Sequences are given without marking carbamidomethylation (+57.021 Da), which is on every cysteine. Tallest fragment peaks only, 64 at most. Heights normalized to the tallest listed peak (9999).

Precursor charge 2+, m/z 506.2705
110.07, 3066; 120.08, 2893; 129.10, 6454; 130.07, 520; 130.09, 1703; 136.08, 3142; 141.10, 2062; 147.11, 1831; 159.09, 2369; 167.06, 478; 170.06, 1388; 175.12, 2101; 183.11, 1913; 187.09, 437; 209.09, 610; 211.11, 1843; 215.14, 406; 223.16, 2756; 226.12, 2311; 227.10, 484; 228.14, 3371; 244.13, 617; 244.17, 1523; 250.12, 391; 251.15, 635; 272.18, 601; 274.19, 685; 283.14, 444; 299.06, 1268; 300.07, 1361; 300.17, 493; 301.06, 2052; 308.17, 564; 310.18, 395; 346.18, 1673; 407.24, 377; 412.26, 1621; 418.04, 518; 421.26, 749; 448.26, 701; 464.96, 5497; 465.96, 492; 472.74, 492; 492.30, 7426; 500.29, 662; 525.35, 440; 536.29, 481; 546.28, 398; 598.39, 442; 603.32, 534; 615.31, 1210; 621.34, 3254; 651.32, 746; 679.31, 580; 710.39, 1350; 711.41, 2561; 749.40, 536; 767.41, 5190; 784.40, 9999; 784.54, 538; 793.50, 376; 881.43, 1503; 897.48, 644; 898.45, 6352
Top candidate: INYEAFVR
Conf.: 99%
Could also be: none in contention
Chemical formula: C47H70N12O13
Monoisotopic mass: 1010.5185 Da
Error: +7.8 ppm
Explained intensity: 38%
Source protein: Myosin light polypeptide 6 (MYL6, P60660)
Taxon: Homo sapiens
Measured neutral mass: 1010.526 Da
Annotated peaks: 120.08 is imm(F) | 136.08 is imm(Y) | 175.12 is y1 | 211.11 is b2-NH3 | 228.14 is b2 | 274.19 is y2 | 421.26 is y3 | 492.30 is y4 | 603.32 is y5-H2O | 621.34 is y5 | 784.40 is y6 | 898.45 is y7

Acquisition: Source organism: Homo sapiens. Fragmentation mode: HCD.